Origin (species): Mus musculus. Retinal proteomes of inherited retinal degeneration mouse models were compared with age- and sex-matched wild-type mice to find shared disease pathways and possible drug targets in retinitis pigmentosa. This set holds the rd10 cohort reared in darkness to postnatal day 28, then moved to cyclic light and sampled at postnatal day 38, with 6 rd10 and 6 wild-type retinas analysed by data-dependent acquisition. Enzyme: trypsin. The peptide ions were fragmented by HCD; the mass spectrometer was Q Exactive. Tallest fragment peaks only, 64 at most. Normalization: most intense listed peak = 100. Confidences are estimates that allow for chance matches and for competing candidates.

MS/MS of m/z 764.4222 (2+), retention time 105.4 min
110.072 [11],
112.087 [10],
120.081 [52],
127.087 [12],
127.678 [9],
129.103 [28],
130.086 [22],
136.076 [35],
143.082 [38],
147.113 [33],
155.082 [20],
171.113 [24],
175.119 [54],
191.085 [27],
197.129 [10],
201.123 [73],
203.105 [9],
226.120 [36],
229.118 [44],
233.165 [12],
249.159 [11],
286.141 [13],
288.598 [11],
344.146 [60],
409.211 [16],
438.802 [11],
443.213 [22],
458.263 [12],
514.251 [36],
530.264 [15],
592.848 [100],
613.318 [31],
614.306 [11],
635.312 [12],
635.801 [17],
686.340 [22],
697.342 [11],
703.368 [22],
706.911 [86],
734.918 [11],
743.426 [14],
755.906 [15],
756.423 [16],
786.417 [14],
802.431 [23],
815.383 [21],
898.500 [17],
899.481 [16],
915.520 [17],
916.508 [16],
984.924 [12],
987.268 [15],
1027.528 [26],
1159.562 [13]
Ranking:
1) DLDVAVLVGSMPRR (99%)
Elemental formula: C65H114N20O20S
Mass error: +3.9 ppm
Source protein: Malate dehydrogenase, cytoplasmic (Mdh1, P14152)
Protein positions: 80-93
Organism: Mus musculus
Neutral mass: 1526.830 Da
Order taken from the database: G9-R13
Identified fragments: 112.09 = imm R-NH3, 171.11 = internal-VA, 175.12 = y1, 201.12 = a2, 229.12 = b2, 286.14 = internal-DVA, 344.15 = b3, 443.21 = b4, 458.26 = y8++, 514.25 = b5, 592.85 = y11++, 613.32 = b6, 686.34 = y6-NH3, 703.37 = y6, 706.91 = y13++, 755.91 = prec-NH3++, 802.43 = y7, 898.50 = y8-NH3, 915.52 = y8